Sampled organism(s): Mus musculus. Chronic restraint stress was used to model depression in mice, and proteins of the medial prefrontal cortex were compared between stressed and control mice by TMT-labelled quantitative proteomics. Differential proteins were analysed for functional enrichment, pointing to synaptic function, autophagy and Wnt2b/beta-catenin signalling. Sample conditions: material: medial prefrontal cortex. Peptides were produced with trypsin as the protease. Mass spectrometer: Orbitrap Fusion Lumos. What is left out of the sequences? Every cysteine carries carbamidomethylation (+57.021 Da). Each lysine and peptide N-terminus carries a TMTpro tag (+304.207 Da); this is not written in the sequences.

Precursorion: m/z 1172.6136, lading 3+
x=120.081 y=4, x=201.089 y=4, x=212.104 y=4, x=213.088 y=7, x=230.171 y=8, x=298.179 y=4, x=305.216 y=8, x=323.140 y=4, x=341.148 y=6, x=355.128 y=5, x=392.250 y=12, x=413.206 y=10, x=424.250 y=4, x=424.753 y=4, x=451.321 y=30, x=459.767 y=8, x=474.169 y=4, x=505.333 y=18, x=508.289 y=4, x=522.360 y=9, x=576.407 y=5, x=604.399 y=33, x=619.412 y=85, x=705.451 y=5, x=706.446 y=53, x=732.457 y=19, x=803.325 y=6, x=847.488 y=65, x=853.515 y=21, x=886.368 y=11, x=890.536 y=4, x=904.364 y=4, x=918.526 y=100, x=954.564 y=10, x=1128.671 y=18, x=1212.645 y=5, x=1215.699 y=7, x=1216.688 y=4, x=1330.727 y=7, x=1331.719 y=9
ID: SLVQDAPLSDCTETIEGLAEQTFSPAK, confident
Mods: only the fixed ones | Formula: C140[13C]14H249N33[15N]4O53S | Precursor error: +5.4 ppm | Bonds covered: 15 of 26 | Protein: Alpha-adducin (Add1, E9Q1K3) | Taxon: Mus musculus | Precursor neutral mass: 3514.819 Da | Stretches of unproven order: P7-L8, C11-Q21
Marked peaks:
mz,ion
120.081,immonium F
201.089,internal AE
298.179,internal PLS
305.216,whole tag
392.250,b1
413.206,internal PLSD
451.321,y1
505.333,b2
522.360,y2
576.407,a3
604.399,b3
619.412,y3
706.446,y4
732.457,b4
847.488,b5
853.515,y5
890.536,a6
918.526,b6
954.564,y6
1128.671,b8
1215.699,b9
1330.727,b10
1331.719,b10 iso1